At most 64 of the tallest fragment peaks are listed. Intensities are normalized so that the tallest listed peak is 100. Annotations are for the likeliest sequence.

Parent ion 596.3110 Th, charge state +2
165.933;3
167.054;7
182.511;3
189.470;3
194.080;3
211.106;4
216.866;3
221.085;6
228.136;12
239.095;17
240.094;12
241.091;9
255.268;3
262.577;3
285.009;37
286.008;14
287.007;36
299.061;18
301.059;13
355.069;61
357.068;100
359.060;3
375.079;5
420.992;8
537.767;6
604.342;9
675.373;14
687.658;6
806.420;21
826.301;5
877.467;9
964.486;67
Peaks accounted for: y_6 604.342, y_7 675.373, y_8 806.420, y_9 877.467, y_10 964.486, b_2 228.136, y_11-18(2+) 537.767, b_2-17 211.106
Best hit: VQSAMASIAASR (probable)
Protein match: Nascent polypeptide-associated complex subunit alpha-like UBA domain-containing protein (At3g06610, A0A384KCV4)
Position in protein: 42-53
Residues whose order the peaks leave open: V1-Q2, S7-R12

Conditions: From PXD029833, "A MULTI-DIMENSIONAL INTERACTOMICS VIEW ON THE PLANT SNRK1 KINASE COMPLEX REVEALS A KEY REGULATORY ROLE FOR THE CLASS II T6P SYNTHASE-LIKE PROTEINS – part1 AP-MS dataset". Source organism: Arabidopsis thaliana. The digest was prepared with trypsin.